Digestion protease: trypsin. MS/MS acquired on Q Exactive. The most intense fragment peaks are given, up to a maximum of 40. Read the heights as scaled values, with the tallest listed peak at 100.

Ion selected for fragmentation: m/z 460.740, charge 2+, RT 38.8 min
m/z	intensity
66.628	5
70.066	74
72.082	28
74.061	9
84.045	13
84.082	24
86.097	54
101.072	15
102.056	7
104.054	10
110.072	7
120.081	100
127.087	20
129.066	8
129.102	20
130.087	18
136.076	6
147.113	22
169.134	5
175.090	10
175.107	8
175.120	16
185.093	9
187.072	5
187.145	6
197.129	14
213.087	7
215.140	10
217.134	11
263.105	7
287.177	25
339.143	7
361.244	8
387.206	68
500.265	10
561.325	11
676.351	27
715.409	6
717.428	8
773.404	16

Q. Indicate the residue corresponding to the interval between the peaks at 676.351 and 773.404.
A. Difference 97.053, in line with proline (P) (residue mass 97.053).

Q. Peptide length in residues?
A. 8 residues.

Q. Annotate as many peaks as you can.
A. y1 147.11 | y3 361.24 | y5 561.33 | y6 676.35 | y7 773.40 | y7(2+) 387.21 | y1-H2O 129.10 | y1-NH3 130.09 | a2 217.13 | int. PD-CO 185.09 | int. DA 187.07 | int. TL-CO 187.15 | int. TL-H2O 197.13 | int. PD 213.09 | int. TL 215.14 | imm(P) 70.07 | imm(T) 74.06 | imm(E-H2O) 84.05 | imm(K-NH3) 84.08 | imm(L/I) 86.10 | imm(E) 102.06 | imm(F) 120.08

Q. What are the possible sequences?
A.
- FPDAETLK 99%

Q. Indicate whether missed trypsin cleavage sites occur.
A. The peptide contains none.

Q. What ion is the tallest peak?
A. Peak at m/z 120.081, assigned imm(F): the immonium ion of phenylalanine.

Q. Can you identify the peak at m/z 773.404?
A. m/z 773.404 is labelled y7, which refers to the last 7 residues (PDAETLK), charge 1+.